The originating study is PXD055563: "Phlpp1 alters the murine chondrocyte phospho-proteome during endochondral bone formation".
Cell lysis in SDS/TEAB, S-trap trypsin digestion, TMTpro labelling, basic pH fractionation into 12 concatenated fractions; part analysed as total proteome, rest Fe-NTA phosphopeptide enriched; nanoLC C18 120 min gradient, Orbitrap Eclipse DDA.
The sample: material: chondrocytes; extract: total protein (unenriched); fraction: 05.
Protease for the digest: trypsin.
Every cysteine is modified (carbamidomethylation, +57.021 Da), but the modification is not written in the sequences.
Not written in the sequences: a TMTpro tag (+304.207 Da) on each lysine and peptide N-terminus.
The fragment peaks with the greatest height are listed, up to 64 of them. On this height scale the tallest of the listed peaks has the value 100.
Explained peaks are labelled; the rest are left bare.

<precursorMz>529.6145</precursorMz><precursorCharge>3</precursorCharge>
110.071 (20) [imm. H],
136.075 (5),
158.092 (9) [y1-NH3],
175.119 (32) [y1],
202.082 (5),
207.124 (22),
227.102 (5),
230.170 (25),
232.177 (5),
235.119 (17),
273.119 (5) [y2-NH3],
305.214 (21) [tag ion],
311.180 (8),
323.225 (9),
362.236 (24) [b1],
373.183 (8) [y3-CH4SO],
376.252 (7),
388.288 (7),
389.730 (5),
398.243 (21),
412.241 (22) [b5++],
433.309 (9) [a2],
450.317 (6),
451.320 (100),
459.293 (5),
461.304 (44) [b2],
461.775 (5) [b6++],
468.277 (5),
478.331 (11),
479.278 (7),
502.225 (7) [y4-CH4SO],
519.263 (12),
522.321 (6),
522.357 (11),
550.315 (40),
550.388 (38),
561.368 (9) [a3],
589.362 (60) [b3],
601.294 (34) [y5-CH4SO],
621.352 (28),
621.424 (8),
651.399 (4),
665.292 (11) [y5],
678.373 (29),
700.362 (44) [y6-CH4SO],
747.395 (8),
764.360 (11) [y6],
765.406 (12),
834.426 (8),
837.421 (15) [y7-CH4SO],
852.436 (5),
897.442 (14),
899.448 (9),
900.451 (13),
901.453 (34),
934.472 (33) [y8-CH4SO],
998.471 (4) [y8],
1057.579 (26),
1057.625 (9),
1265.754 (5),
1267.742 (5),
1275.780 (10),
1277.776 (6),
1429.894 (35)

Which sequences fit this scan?
* GVQPHVVEM(+15.99)DR (confidence 99%)

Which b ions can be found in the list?
b1, b2, b3, b5 and b6.

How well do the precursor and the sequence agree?
Since the calculated m/z is 529.6142, the error works out to +0.6 ppm.

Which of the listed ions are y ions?
y1, y5, y6 and y8.

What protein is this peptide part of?
LIM zinc-binding domain-containing Nebulette (Nebl, Q9DC07), residues 160 to 170.